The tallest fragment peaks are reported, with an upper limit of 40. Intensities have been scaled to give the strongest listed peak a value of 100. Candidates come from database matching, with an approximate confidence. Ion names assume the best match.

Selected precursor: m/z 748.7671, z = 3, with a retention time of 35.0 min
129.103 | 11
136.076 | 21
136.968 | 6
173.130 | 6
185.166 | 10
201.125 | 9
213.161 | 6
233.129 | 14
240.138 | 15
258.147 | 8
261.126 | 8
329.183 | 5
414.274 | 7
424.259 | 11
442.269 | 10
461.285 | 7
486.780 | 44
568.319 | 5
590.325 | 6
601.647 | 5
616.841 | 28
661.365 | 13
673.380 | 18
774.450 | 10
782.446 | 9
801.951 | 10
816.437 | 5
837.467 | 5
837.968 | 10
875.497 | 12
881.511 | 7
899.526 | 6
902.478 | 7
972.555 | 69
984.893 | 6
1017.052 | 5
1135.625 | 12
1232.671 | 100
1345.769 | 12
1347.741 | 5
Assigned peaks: a2 at 129.103, Imm-Y at 136.076, int(LS-28) at 173.130, int(VL-28) at 185.166, int(LS) at 201.125, int(VL) at 213.161, int(PY-28) at 233.129, int(GLS-18) at 240.138, int(GLS) at 258.147, int(PY) at 261.126, int(AGTV) at 329.183, y4 at 461.285, y9^2 at 486.780, y10^2 at 568.319, y5 at 590.325, y11^2 at 616.841, y6 at 661.365, y12^2 at 673.380, y7 at 774.450, b9-18 at 782.446, y15^2 at 801.951, y16^2 at 837.467, y16^2 isotope at 837.968, y8 at 875.497, b10-18 at 881.511, b10 at 899.526, y9 at 972.555, y10 at 1135.625, y11 at 1232.671, y12 at 1345.769
Peptide candidates:
1) VGLSTLAGTVLPYPTLAETGKR - secure, 99%
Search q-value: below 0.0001
Protein: Mercuric reductase (C3Y92_04515, A0A4P6HHE5)
Position in protein: 432-453

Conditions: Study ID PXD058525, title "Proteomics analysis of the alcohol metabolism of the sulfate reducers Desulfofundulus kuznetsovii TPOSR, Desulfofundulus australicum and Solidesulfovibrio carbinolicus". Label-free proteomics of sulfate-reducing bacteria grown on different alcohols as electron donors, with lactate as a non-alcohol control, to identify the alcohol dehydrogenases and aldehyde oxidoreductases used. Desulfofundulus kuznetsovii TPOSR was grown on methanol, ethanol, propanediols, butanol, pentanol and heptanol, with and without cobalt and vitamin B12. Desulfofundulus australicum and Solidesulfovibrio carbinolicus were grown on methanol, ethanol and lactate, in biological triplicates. Sample conditions: material: cells; genotype: wild type; treatment: electron donor: ethanol; dose: 20 mM; medium: sulfate basal medium with cobalt and vitamin B12; time: mid-exponential phase. The protease used was trypsin. MS instrument: Orbitrap Exploris 480 | fragmentation: HCD.